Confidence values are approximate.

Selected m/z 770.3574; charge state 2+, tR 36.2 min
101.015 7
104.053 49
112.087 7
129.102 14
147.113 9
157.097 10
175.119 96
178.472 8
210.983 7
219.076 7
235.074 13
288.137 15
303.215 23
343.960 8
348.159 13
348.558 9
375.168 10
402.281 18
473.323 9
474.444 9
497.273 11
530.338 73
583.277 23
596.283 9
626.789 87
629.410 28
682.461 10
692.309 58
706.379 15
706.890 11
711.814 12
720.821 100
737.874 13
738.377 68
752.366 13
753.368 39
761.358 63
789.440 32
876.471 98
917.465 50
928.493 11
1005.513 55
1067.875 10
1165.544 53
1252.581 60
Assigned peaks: y1 +R at 175.119, y2 +K at 303.215, y3 +V at 402.281, y4 +A at 473.323, y5 +G at 530.338, y6 +V at 629.410, y7 +C[Carbamidomethyl] at 789.440, y8 +S at 876.471, y9 +E at 1005.513, y10 +C[Carbamidomethyl] at 1165.544, y10++ at 583.277, y11 +S at 1252.581, y11++ at 626.789, y12++ +M at 692.309, y13++ +G at 720.821, b2 +VG at 157.097, b3 +M at 288.137, b4 +S at 375.168, y13-H2O++ at 711.814, a2 at 129.102, precursor-H2O++ at 761.358, Imm-M at 104.053, Imm-R-NH3 at 112.087
Proposed peptide: VGMSC[Carbamidomethyl]ESC[Carbamidomethyl]VGAVKR
Probability correct: 0.99
PTMs: carbamidomethylation on C5 and carbamidomethylation on C8 | Formula: C60H106N20O21S3 | Monoisotopic mass: 1538.7004 Da | Mass error: -0.1 ppm | Explained intensity: 74% | Backbone bonds with an ion: 13 of 13 | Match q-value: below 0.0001 | Neutral mass: 1538.700 Da

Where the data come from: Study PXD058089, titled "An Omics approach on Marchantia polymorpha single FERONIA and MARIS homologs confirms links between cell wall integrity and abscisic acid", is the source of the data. The biological source of the sample is Marchantia polymorpha. The sample: run type: fraction series; material: thallus with rhizoids; pooled conditions: Tak-1, Tak-2, Mpfer-1, Mpmri-1; extract: strong cation exchange fractionation; fraction: SCX fraction 8. Enzymatic digestion was performed using trypsin. For these measurements the instrument was Q Exactive Plus and fragmentation was done by HCD.